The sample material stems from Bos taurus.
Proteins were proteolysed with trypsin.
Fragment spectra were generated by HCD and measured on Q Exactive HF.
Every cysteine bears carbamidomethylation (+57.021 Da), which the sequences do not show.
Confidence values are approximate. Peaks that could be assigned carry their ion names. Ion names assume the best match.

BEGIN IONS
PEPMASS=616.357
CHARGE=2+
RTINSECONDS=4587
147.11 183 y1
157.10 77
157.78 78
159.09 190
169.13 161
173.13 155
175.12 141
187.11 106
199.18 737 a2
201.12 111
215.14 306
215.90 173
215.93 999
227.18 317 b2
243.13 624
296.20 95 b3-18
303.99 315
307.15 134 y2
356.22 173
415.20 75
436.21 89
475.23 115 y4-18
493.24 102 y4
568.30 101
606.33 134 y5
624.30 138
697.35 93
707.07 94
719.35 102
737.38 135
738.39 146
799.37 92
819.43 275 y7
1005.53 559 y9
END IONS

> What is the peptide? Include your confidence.
LISVNVLSVCK
Chance of being right: 0.99
Also possible: n/a

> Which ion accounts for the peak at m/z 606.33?
m/z 606.33 corresponds to y5, i.e. the last 5 residues (LSVCK), charge 1+.

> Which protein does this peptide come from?
Very-long-chain 3-oxoacyl-CoA reductase (HSD17B12, F6RBM0), residues 215 to 225.

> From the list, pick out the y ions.
y1, y2, y4, y5, y7 and y9.